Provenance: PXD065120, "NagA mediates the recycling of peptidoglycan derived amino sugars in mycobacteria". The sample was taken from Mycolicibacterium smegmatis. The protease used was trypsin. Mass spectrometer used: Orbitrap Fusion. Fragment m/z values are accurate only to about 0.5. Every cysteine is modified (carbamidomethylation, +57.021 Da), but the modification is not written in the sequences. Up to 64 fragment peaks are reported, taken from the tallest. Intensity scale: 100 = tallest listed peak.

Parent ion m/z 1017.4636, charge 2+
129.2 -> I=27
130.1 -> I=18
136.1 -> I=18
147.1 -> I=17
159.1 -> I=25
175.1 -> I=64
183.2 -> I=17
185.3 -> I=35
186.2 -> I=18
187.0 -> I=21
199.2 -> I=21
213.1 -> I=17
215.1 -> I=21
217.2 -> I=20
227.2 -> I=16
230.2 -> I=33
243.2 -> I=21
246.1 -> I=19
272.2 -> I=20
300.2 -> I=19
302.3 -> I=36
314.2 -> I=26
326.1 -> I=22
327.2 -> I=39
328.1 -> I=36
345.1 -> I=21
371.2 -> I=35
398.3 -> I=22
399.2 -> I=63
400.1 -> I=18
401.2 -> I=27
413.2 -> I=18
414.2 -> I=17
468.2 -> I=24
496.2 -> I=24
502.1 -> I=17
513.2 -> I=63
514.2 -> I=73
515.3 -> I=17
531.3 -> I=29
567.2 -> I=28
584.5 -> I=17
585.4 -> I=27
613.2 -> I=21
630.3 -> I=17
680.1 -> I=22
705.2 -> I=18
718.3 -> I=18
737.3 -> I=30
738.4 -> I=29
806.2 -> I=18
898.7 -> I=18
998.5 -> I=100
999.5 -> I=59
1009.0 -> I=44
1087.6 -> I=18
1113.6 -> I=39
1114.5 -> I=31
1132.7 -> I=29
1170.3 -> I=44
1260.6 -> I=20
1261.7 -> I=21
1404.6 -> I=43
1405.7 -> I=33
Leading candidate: QTDADVGSFDGGFGSAYLAR, 0.99
Modified residues: none
Elemental formula: C88H128N24O32
Intensity explained: 51%
From protein: 1,4-dihydroxy-2-naphthoyl-CoA synthase (menB, A0QRD3)
Residues: 178-197
Order not fixed by the main ion series: Q1-T2, A4-D5, G7-S8, G11-F13, G14-L18
Assignments: y10 at 998.5; b5-NH3 at 514.2; y1 at 175.1; b4-NH3 at 399.2; b5-H2O at 513.2; y10 13C at 999.5; prec-H2O(2+) at 1009.0; y14 at 1404.6; b3-H2O at 327.2; y11 at 1113.6; b2 at 230.2; y14 13C at 1405.7; y11 13C at 1114.5; y7 at 737.3; b5 at 531.3; b4-H2O at 398.3; b6-NH3 at 613.2; b3 at 345.1; y12 at 1260.6; y2 at 246.1; Imm-Y at 136.1; b4-NH3 13C at 400.1; b2-NH3 at 213.1; b6 at 630.3; b5-NH3 13C at 515.3